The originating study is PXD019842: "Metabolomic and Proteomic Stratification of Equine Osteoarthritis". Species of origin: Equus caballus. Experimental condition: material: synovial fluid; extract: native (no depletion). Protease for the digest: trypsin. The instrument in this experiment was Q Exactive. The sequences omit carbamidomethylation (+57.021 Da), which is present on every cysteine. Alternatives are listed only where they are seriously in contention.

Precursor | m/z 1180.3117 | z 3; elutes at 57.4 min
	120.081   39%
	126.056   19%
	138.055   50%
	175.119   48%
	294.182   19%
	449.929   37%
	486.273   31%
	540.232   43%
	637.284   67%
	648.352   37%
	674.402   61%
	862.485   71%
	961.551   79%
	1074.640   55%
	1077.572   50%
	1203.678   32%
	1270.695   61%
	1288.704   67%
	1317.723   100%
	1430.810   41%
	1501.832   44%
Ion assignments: 175.119 y1 +R, 648.352 y5, 862.485 y7 +TL, 961.551 y8 +V, 1074.640 y9 +L, 1203.678 y10 +E, 1317.723 y11 +N, 1430.810 y12 +L, 1501.832 y13 +A, 1077.572 y19^2+, 1288.704 b11, 1270.695 b11-18, 486.273 int. PLFQ, 540.232 int. PPSEE, 637.284 int. PPPSEE, 674.402 int. PQVHVL, 120.081 imm(F)
Best match: EPLFQPQVHVLPPPSEELALNELVTLTCLVR
Confidence in the match: strong, 90%
Calculated mass: 3537.8905 Da
Error: +6.4 ppm
Cleavages seen: 11 of 30
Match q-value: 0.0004
Precursor neutral mass: 3537.913 Da
Order taken from the database: E1-L11, P13-L18, T25-L26, T27-V30